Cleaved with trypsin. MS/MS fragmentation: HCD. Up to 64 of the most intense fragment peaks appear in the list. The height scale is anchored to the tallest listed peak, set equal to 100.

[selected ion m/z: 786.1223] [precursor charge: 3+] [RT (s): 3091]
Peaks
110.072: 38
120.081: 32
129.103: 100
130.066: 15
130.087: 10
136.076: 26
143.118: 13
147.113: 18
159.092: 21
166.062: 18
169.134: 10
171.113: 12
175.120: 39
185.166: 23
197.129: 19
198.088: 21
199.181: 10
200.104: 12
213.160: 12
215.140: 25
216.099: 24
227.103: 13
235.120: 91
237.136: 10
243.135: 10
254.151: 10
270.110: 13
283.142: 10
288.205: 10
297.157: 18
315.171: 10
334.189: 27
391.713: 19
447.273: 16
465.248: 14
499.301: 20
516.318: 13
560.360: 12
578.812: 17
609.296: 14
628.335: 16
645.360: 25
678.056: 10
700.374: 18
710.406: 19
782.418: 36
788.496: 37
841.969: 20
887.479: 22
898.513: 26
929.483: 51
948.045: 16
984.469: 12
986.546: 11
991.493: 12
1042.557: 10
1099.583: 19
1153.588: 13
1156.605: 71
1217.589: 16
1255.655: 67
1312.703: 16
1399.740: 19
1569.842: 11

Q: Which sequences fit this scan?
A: VKPHVLLGLSGVGGIFHEEVLR, 99%

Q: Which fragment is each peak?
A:
mz,ion
110.072,immonium H
120.081,immonium F
143.118,int(LG-28)
171.113,int(LG)
175.120,y1
185.166,int(VL-28)
213.160,int(VL)
235.120,int(PH)
237.136,int(HV)
288.205,y2
334.189,int(PHV)
391.713,y6^2+
447.273,int(PHVL)
465.248,y7^2+
516.318,y4
560.360,int(PHVLL)
578.812,y10^2+
645.360,y5
678.056,y19^3+
700.374,y13^2+
710.406,y20^3+
782.418,y6
841.969,y16^2+
898.513,y17^2+
929.483,y7
948.045,y18^2+
1099.583,y9
1156.605,y10
1312.703,y12
1399.740,y13
1569.842,y15
Further peaks fit a co-eluting peptide: NTVPGDVSAMVPGGIR (2+, m/z 785.41): b2 216.099, y5 499.301, y9 887.479, y10 986.546, y13 1255.655